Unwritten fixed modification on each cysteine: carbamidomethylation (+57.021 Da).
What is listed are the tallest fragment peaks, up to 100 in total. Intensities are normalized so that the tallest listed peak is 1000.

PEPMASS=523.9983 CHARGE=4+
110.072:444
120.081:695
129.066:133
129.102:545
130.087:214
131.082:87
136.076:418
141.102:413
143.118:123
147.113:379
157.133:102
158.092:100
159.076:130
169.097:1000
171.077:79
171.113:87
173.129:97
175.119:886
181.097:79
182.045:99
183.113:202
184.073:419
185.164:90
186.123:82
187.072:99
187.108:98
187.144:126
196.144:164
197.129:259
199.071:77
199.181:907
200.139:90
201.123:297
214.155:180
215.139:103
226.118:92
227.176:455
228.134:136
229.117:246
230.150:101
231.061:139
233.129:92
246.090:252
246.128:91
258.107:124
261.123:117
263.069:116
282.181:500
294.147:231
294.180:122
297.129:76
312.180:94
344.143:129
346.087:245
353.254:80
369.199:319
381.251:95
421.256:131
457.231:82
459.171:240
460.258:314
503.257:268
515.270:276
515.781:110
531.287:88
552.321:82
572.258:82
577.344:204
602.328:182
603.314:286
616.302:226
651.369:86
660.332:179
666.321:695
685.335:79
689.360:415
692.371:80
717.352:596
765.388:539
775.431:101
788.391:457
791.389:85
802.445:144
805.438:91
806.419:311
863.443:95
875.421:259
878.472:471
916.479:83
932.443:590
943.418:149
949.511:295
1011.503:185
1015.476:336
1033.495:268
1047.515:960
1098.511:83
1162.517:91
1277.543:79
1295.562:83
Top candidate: LLLDDDIDM[+15.9949]TGSAGGPHGHR - secure, 99%
Modifications: oxidation on M9
Elemental formula: C86H137N27O32S
Error: -0.1 ppm
Cleavages seen: 13 of 19
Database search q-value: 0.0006
Source protein: Nuclear RNA export factor 1 (LOC118267405, A0A2H1V3Z6)
Location: 49-68
Taxon: Spodoptera frugiperda
Peak annotations: 175.119 = y1, 312.180 = y2, 369.199 = y3, 603.314 = y5, 660.332 = y6, 717.352 = y7, 788.391 = y8, 875.421 = y9, 932.443 = y10, 1033.495 = y11, 1295.562 = y13, 227.176 = b2, 685.335 = b6, 158.092 = y1-NH3, 1015.476 = y11-H2O, 1162.517 = y12-H2O, 1277.543 = y13-H2O, 199.181 = a2, 344.143 = int. LDD, 346.087 = int. DDD, 457.231 = int. LLDD, 459.171 = int. LDDD, 110.072 = imm H

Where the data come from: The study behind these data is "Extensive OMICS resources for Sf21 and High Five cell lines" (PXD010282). Species in the dataset: Spodoptera frugiperda and Trichoplusia ni. Enzymatic digestion was performed using trypsin. Peaks come from MaxQuant's processed lists, in which most multiply charged fragments are given as 1+.